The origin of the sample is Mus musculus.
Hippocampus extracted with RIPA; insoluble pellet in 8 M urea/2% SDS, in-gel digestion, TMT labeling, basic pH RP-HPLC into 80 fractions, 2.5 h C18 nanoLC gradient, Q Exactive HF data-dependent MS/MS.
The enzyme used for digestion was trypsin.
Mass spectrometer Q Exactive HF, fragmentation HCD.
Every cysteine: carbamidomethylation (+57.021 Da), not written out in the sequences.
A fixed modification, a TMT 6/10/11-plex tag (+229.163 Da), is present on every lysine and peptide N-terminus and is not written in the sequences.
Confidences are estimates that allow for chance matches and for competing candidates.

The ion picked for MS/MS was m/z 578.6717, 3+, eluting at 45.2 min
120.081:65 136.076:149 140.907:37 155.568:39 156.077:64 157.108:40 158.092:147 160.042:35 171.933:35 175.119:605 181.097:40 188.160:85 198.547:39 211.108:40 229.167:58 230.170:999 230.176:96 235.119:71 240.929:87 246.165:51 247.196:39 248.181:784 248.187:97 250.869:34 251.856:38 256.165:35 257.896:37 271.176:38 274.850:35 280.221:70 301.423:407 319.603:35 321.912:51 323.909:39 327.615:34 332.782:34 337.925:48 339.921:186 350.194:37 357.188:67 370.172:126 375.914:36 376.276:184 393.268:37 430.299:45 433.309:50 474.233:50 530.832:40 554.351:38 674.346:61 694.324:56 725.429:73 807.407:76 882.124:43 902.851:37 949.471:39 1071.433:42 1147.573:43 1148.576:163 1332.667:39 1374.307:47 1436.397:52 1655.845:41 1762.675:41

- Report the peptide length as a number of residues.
  11 amino acid residues.

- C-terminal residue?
  Arginine, R.

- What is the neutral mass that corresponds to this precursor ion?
  A neutral mass of 1732.993 Da follows from (m/z − 1.00728) × 3.

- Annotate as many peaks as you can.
  175.119	y1
474.233	y4
674.346	y6
949.471	y8
1147.573	y10
393.268	b3²⁺
530.832	b5²⁺
157.108	y1-H2O
158.092	y1-NH3
370.172	y3-NH3
120.081	Imm-F
230.170	whole tag

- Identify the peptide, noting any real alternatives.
  KPTFQLSSPDR
Match probability: 98%